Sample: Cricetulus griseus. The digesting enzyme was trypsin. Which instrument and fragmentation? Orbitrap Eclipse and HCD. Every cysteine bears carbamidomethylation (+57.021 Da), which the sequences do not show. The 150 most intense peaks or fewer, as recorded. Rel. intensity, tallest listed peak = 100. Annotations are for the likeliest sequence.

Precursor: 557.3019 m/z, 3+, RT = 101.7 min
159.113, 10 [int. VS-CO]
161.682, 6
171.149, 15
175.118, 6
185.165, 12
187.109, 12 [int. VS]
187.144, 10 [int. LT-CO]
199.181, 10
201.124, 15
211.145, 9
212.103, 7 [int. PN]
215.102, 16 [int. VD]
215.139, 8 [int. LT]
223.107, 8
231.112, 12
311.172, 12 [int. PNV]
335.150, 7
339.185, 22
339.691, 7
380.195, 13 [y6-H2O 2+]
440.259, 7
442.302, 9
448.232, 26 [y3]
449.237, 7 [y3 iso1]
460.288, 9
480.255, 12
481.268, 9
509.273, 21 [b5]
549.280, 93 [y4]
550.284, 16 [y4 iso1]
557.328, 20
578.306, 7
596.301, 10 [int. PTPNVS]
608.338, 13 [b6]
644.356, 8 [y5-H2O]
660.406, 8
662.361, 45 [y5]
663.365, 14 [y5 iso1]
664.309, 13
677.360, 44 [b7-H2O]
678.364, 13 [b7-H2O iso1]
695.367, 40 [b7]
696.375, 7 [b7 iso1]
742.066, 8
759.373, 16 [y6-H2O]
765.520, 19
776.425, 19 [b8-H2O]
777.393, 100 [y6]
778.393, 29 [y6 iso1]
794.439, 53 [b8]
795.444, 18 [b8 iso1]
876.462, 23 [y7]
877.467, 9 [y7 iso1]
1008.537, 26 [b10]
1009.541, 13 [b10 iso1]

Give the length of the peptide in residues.
The peptide is 15 residues long.

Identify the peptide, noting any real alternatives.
{"VPTPNVSVVDLTCRL": "very high"}

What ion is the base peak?
m/z 777.393 is labelled y6, which refers to the last 6 residues (DLTCRL), charge 1+.